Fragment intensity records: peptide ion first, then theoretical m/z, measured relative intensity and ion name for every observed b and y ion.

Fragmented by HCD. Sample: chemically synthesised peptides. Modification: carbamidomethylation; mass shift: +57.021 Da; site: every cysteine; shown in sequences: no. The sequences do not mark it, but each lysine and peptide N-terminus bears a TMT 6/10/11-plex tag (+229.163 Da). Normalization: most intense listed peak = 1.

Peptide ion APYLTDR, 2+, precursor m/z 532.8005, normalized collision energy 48
<pre>
	175.119 ... 1.00 = y1
	290.146 ... 0.07 = y2
	301.207 ... 0.52 = b1
	391.194 ... 0.04 = y3
	398.260 ... 0.11 = b2
	504.278 ... 0.05 = y4
	561.323 ... 0.33 = b3
	667.341 ... 0.04 = y5
	674.407 ... 0.06 = b4
	764.394 ... 0.11 = y6
</pre>

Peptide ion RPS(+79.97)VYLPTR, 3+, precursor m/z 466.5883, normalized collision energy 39
<pre>
	175.119 ... 1.00 = y1
	187.113 ... 0.11 = y3++
	193.639 ... 0.13 = b1++
	242.166 ... 0.10 = b2++
	325.665 ... 0.03 = b3++
	373.219 ... 0.66 = y3
	386.271 ... 0.07 = b1
	456.731 ... 0.11 = b5++
	483.324 ... 0.04 = b2
	486.303 ... 0.24 = y4
	649.367 ... 0.29 = y5
	748.435 ... 0.08 = y6
</pre>

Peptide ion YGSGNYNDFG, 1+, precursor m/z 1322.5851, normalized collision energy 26
<pre>
	393.234 ... 0.14 = b1
	450.255 ... 0.07 = b2
	537.287 ... 0.09 = b3
	594.308 ... 0.07 = b4
	708.351 ... 0.20 = b5
	871.415 ... 0.21 = b6
	930.359 ... 0.06 = y9
	985.458 ... 0.21 = b7
	1100.485 ... 1.00 = b8
	1247.553 ... 0.24 = b9
</pre>

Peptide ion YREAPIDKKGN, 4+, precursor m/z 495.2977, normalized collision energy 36
<pre>
	133.061 ... 0.08 = y1
	275.171 ... 0.30 = b2++
	339.692 ... 0.42 = b3++
	375.211 ... 0.26 = b4++
	393.234 ... 0.11 = b1
	410.592 ... 0.24 = y7+++
	423.737 ... 0.08 = b5++
	452.803 ... 0.60 = y4++
	477.285 ... 0.04 = y9+++
	477.950 ... 0.05 = b8+++
	480.279 ... 0.07 = b6++
	510.316 ... 0.53 = y5++
	529.319 ... 0.05 = y10+++
	537.793 ... 0.79 = b7++
	547.340 ... 0.09 = y3
	566.858 ... 0.33 = y6++
	615.385 ... 1.00 = y7++
	650.903 ... 0.20 = y8++
	715.424 ... 0.09 = y9++
	1074.578 ... 0.03 = b7
</pre>

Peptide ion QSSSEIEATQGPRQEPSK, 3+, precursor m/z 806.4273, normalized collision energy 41
<pre>
	358.229 ... 0.67 = b1
	376.276 ... 0.32 = y1
	445.261 ... 0.20 = b2
	463.308 ... 0.14 = y2
	532.293 ... 0.19 = b3
	560.361 ... 1.00 = y3
	619.325 ... 0.13 = b4
	689.403 ... 0.14 = y4
	714.394 ... 0.17 = y11++
	748.367 ... 0.63 = b5
	778.915 ... 0.09 = y12++
	817.462 ... 0.14 = y5
	835.457 ... 0.16 = y13++
	861.452 ... 0.22 = b6
	929.461 ... 0.11 = b15++
	990.494 ... 0.27 = b7
	1030.526 ... 0.14 = y17++
	1061.531 ... 0.13 = b8
</pre>

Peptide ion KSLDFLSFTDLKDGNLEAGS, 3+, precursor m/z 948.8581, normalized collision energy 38
<pre>
	106.050 ... 0.03 = y1
	163.071 ... 0.04 = y2
	294.218 ... 0.04 = b1++
	337.734 ... 0.03 = b2++
	394.276 ... 0.04 = b3++
	451.789 ... 1.00 = b4++
	525.323 ... 0.35 = b5++
	581.865 ... 0.29 = b6++
	587.428 ... 0.05 = b1
	625.381 ... 0.21 = b7++
	674.460 ... 0.02 = b2
	698.916 ... 0.04 = b8++
	749.440 ... 0.03 = b9++
	787.544 ... 0.02 = b3
	806.953 ... 0.16 = b10++
	902.571 ... 0.15 = b4
	1042.124 ... 0.02 = b12++
	1049.640 ... 0.08 = b5
	1099.637 ... 0.05 = b13++
	1119.584 ... 0.03 = y9
	1162.724 ... 0.06 = b6
	1185.170 ... 0.05 = b15++
	1232.668 ... 0.03 = y10
	1249.756 ... 0.04 = b7
</pre>

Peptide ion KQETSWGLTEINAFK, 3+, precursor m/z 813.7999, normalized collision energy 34
<pre>
	294.218 ... 0.04 = b1++
	358.247 ... 0.06 = b2++
	376.276 ... 0.55 = y1
	422.768 ... 0.20 = b3++
	473.292 ... 0.16 = b4++
	516.808 ... 0.37 = b5++
	523.344 ... 0.53 = y2
	587.428 ... 0.08 = b1
	594.381 ... 0.49 = y3
	609.848 ... 0.33 = b6++
	638.359 ... 1.00 = b7++
	694.901 ... 0.69 = b8++
	708.424 ... 0.98 = y4
	715.487 ... 0.04 = b2
	745.424 ... 0.55 = b9++
	809.946 ... 0.92 = b10++
	821.508 ... 0.41 = y5
	844.529 ... 0.06 = b3
	866.488 ... 0.22 = b11++
	923.509 ... 0.16 = b12++
	945.577 ... 0.06 = b4
	950.551 ... 0.22 = y6
	959.028 ... 0.08 = b13++
	1032.609 ... 0.10 = b5
	1051.599 ... 0.24 = y7
	1164.683 ... 0.04 = y8
	1218.688 ... 0.04 = b6
	1221.704 ... 0.08 = y9
	1275.710 ... 0.06 = b7
	1388.794 ... 0.04 = b8
</pre>